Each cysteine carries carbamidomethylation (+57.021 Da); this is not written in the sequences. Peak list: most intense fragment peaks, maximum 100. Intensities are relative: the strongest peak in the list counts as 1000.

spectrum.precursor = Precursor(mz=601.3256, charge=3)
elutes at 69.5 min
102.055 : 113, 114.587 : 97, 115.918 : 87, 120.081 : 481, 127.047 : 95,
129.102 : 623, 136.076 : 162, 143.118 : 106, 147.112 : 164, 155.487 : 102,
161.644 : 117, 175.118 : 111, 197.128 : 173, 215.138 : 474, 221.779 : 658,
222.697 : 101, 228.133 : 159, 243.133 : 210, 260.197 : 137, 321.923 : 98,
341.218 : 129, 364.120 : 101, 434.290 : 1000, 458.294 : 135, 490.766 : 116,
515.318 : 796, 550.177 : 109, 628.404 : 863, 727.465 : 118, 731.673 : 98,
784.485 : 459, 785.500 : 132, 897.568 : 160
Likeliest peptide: EIISEM(+15.99)GELGVLGPTIK (confidence 99%)
Mods: oxidation on M6
Formula: C79H136N18O27S
Calculated monoisotopic mass: 1800.9543 Da
Explained intensity: 50%
Bonds covered: 9 of 16
Protein match: Glutaryl-CoA dehydrogenase, mitochondrial (GCDH, Q92947)
Taxon: Homo sapiens
Observed mass: 1800.955 Da
Fragment matches: 102.06 a1+; 129.10 y1-H2O+; 147.11 y1+; 215.14 a2+; 243.13 b2+; 260.20 y2+; 458.29 y4+; 515.32 y5+; 628.40 y6+; 727.47 y7+; 784.49 y8+; 897.57 y9+

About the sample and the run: Source organism: Homo sapiens. The sample: material: liver tissue; method: LC-MS/MS, Q Exactive HF. Proteolysis was carried out with trypsin. The data were collected using HCD fragmentation.